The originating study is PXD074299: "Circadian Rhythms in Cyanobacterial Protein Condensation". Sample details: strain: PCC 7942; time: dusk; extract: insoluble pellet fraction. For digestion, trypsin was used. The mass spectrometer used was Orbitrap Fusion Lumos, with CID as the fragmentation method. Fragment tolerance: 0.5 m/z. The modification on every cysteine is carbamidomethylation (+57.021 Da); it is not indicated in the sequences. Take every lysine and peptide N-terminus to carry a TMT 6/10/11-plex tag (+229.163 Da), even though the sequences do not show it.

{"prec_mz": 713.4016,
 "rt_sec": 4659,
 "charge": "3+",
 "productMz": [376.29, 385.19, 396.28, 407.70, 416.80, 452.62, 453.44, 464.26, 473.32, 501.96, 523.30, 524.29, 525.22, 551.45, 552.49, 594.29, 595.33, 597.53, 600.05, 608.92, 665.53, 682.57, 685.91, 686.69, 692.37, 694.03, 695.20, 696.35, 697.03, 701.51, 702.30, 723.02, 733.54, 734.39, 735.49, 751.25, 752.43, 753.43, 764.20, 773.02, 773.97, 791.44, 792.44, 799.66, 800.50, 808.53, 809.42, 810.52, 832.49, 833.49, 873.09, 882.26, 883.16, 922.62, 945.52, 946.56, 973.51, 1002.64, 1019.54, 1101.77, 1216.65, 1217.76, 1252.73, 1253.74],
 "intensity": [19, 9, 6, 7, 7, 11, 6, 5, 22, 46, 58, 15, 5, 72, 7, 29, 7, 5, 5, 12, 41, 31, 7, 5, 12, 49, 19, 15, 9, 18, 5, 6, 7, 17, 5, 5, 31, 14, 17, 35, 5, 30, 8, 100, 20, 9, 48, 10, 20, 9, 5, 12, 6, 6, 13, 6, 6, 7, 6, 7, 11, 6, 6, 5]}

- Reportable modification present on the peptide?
  Yes, list oxidation on M16.

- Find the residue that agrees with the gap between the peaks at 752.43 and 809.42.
  Measured gap 56.99 versus residue mass 57.02: a match to glycine (G).

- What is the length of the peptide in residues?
  A total of 17 residues.

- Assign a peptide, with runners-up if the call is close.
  {"AYPATVIGVDLGGTAM[Oxidation]K": "99%"}

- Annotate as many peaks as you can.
  376.29 (y1); 464.26 (b2); 473.32 (b7(2+)); 501.96 (b8(2+)); 523.30 (y2); 524.29 (y2 isotope); 551.45 (b9(2+)); 594.29 (y3); 595.33 (y3 isotope); 597.53 (y10(2+)); 608.92 (b10(2+)); 665.53 (b11(2+)); 694.03 (b12(2+)); 733.54 (b5); 734.39 (y5-H2O); 735.49 (y5-H2O isotope); 752.43 (y5); 753.43 (y5 isotope); 764.20 (b14-H2O(2+)); 773.02 (b14(2+)); 791.44 (y6-H2O); 799.66 (b15-H2O(2+)); 808.53 (b15(2+)); 809.42 (y6); 810.52 (y6 isotope); 832.49 (b6); 833.49 (b6 isotope); 873.09 (b16-H2O(2+)); 882.26 (b16(2+)); 922.62 (y7); 945.52 (b7); 946.56 (b7 isotope); 1002.64 (b8); 1019.54 (y8-H2O); 1101.77 (b9); 1216.65 (b10); 1217.76 (b10 isotope)

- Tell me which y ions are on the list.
  y1, y2, y3, y5, y6, y7 and y10.